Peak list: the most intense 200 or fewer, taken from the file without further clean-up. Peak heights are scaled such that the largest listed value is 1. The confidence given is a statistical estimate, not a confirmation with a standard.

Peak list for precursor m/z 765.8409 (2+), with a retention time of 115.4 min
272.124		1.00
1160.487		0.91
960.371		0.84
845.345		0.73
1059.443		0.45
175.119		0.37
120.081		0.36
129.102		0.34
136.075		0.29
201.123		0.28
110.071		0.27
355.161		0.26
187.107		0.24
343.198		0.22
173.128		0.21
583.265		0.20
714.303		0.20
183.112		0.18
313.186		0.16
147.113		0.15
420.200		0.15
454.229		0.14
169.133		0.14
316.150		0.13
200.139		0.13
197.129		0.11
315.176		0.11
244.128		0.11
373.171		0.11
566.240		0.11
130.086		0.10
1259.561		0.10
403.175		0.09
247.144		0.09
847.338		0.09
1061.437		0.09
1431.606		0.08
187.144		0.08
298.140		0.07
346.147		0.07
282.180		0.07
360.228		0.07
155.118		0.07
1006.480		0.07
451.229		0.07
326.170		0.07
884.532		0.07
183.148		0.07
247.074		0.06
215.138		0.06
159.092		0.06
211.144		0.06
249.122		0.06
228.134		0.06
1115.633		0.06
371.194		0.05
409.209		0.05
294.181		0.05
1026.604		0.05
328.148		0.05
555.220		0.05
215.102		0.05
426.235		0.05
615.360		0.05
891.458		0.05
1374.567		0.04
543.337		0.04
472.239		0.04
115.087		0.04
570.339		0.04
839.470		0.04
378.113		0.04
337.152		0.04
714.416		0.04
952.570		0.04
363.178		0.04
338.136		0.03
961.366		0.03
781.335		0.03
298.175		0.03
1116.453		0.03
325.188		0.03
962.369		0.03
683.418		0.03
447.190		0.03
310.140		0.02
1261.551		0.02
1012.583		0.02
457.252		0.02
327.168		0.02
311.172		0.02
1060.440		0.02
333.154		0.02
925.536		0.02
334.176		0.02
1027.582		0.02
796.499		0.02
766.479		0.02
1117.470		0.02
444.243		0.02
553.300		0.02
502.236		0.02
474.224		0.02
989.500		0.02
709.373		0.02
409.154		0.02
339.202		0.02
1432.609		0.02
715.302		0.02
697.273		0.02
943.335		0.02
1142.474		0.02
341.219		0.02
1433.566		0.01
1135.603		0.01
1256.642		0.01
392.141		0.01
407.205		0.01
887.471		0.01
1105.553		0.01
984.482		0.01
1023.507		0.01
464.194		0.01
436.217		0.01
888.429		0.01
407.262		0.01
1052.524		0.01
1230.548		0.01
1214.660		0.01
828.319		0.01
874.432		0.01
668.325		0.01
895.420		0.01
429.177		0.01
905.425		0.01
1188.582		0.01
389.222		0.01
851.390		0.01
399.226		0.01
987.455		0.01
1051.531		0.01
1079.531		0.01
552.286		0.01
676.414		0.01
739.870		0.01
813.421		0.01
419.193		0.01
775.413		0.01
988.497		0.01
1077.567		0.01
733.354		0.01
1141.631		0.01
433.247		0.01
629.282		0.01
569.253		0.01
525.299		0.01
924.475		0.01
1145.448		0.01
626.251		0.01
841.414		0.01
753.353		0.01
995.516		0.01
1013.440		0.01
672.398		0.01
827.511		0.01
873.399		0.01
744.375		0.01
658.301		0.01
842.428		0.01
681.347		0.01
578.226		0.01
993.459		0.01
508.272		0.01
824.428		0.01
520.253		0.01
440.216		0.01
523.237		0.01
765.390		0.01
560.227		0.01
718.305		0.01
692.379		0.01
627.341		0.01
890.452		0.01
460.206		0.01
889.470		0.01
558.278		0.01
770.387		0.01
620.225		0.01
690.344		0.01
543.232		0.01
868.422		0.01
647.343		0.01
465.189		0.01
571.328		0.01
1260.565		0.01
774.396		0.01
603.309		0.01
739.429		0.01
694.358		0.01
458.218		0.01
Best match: VGDVTVDMMYGGMR [99%]
Modifications: none
Formula: C63H103N17O21S3
Theoretical neutral mass: 1529.6677 Da
Error: -0.3 ppm
Cleavages seen: 11 of 13
Ions assigned: 175.12 [y1], 363.18 [y3], 420.20 [y4], 583.27 [y5], 714.30 [y6], 845.35 [y7], 960.37 [y8], 1059.44 [y9], 1160.49 [y10], 1259.56 [y11], 1431.61 [y13], 272.12 [b3], 371.19 [b4], 472.24 [b5], 403.18 [y4-NH3], 566.24 [y5-NH3], 697.27 [y6-NH3], 828.32 [y7-NH3], 1142.47 [y10-H2O], 454.23 [b5-H2O], 553.30 [b6-H2O], 668.33 [b7-H2O], 129.10 [a2], 244.13 [a3], 343.20 [a4], 444.24 [a5], 173.13 [internal VT-CO], 183.11 [internal VT-H2O], 187.11 [internal DV-CO], 201.12 [internal VT], 215.10 [internal DV], 247.07 [internal DM], 298.14 [internal DVT-H2O], 316.15 [internal DVT], 373.17 [internal GDVT], 378.11 [internal DMM], 409.15 [internal MYGG], 447.19 [internal TVDM], 136.08 [imm Y], 715.30 [y6 iso1], 1060.44 [y9 iso1], 1260.57 [y11 iso1], 1432.61 [y13 iso1]

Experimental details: In terms of species, the sample is from Schistosoma mansoni. Experimental condition: material: male posterior third (back end); time: adult, 45 days after mouse infection; sex: male. The proteins were cleaved with trypsin.